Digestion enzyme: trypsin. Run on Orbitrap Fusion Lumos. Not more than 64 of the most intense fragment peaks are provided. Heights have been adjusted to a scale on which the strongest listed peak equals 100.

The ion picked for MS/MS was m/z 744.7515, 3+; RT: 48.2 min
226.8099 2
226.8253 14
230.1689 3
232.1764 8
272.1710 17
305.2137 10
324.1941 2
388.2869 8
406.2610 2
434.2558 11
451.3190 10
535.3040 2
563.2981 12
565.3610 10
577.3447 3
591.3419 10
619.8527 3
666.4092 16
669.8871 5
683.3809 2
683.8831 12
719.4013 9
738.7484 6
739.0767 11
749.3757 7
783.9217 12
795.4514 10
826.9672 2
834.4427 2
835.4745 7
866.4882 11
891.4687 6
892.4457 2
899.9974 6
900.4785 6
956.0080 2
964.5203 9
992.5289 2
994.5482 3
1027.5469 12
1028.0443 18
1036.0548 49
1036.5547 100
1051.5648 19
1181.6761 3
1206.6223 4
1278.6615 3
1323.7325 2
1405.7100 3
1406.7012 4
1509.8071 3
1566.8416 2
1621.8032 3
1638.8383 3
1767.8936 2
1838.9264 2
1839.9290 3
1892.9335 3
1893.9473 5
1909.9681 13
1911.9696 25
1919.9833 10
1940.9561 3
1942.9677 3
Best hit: (tmtpro)-EEWK(tmtpro)GQAETNK(tmtpro) 99%
Mods: a TMTpro tag on the N-terminus, a TMTpro tag on K4 and a TMTpro tag on K11; Monoisotopic mass: 2231.2368 Da; Share of listed intensity explained: 37%; Precursor neutral mass: 2231.233 Da
Labelled peaks: y1 = 451.3190 | y2 = 565.3610 | y3 = 666.4092 | y4 = 795.4514 | y5 = 866.4882 | y6 = 994.5482 | y7 = 1051.5648 | y9++ = 835.4745 | y10++ = 899.9974 | b1 = 434.2558 | b2 = 563.2981 | b3 = 749.3757 | b4 = 1181.6761 | b4++ = 591.3419 | b5++ = 619.8527 | b6++ = 683.8831 | b7++ = 719.4013 | b8 = 1566.8416 | b8++ = 783.9217 | b9++ = 834.4427 | b10++ = 891.4687 | y9-NH3++ = 826.9672 | a1 = 406.2610 | a2 = 535.3040 | precursor-H2O+++ = 738.7484 | precursor-NH3+++ = 739.0767 | tag ion = 305.2137